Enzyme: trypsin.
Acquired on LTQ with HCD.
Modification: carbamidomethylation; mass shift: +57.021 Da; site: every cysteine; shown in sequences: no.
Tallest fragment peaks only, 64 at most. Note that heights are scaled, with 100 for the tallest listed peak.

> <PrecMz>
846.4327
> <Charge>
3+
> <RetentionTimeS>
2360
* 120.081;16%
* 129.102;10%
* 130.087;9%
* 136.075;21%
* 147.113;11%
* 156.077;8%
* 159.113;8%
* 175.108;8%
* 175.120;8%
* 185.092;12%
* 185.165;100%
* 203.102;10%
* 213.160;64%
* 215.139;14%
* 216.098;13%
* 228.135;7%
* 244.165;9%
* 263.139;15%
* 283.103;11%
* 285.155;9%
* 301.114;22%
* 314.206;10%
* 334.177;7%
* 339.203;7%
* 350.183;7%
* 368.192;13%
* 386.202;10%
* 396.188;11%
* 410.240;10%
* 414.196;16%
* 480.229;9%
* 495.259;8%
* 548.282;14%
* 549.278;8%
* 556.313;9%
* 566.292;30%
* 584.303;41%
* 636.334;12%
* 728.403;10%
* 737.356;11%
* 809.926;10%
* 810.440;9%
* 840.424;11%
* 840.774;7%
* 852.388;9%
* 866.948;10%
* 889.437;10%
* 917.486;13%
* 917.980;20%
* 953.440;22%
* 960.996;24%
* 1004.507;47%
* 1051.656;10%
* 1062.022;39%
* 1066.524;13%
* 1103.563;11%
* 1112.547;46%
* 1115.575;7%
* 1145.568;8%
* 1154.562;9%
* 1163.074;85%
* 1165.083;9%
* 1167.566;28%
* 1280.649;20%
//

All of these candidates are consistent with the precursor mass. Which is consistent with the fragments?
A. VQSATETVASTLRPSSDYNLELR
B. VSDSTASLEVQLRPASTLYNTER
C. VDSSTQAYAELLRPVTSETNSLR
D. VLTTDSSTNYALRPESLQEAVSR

Selected: D, VLTTDSSTNYALRPESLQEAVSR.

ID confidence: confident
Matched peaks: a2 (185.17) | y21^2+ (1163.07) | b2 (213.16) | y18^2+ (1004.51) | y20^2+ (1112.55) | y19^2+ (1062.02) | y17^2+ (961.00) | imm(Y) (136.08) | y16^2+ isotope (917.98) | internal LT (215.14) | internal TN (216.10) | y16^2+ (917.49) | y11^2+ (636.33) | internal TT-18 (185.09) | precursor-18^3+ (840.42) | y13^2+ (728.40) | b3 (314.21) | internal TT (203.10) | y15^2+ (866.95) | y14^2+ (809.93) | y21-17^2+ (1154.56) | y1 (175.12) | y10-18^2+ (549.28) | internal TT-28 (175.11) | precursor-17^3+ (840.77) | y10 (1115.58)